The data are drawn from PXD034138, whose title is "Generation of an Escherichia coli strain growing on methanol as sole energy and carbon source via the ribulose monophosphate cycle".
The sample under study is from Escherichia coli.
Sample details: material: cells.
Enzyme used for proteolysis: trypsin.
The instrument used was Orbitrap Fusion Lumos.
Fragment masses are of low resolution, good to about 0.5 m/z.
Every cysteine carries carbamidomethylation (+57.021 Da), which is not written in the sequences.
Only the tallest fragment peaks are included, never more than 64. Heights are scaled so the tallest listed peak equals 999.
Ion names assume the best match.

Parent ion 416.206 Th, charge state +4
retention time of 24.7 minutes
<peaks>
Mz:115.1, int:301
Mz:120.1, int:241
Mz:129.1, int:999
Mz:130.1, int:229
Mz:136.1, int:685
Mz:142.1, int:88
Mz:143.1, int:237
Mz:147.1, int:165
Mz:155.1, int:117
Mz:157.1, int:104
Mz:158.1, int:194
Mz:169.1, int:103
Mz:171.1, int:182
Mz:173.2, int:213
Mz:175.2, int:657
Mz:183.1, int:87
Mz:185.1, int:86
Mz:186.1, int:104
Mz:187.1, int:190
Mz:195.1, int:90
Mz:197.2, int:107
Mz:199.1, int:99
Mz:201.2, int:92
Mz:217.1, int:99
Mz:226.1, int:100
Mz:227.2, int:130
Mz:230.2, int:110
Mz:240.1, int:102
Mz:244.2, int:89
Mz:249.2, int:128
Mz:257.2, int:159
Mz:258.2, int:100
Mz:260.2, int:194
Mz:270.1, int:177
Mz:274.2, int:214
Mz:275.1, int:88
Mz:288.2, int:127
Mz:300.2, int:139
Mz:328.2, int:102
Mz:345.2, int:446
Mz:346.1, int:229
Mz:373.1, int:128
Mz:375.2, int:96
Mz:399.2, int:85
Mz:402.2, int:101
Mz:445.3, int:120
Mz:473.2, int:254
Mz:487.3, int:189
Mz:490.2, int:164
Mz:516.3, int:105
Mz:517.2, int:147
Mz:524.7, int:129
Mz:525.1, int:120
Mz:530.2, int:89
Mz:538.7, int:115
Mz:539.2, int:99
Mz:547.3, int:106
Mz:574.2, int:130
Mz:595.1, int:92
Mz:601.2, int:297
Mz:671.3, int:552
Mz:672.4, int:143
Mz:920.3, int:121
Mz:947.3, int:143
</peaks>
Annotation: 157.1 = y1-H2O; 158.1 = a2 or y1-NH3; 169.1 = b2-NH3; 175.2 = y1; 186.1 = b2; 257.2 = y2-NH3; 274.2 = y2; 328.2 = y3-NH3; 345.2 = y3; 399.2 = y4-NH3; 402.2 = b4; 487.3 = y5; 516.3 = y9^2; 517.2 = b5; 538.7 = b9^2; 947.3 = b8
Best hit: KGSEDNCREVAAAVR
Est. probability: 0.99
Modifications: only the fixed ones
Explained intensity: 26%
Bond coverage: 10 of 14
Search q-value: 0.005
Taxon: Escherichia coli